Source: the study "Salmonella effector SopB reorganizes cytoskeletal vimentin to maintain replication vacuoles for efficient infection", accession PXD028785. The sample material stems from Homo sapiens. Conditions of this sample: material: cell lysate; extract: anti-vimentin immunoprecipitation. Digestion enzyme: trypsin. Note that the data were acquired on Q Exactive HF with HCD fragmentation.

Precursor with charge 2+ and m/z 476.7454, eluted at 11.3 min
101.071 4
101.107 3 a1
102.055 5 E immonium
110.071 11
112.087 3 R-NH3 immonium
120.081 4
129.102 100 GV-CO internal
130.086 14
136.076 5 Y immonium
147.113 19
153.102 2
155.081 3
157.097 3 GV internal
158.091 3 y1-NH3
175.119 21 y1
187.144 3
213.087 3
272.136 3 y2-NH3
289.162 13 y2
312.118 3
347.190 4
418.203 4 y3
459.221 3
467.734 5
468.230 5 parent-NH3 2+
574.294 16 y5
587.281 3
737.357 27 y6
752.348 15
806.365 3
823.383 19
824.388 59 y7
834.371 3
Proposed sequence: KSYGVENR
Match confidence: 0.99
PTMs: none
Chemical formula: C40H65N13O14
Theoretical neutral mass: 951.4774 Da
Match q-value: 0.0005
Residues whose order the peaks leave open: G4-V5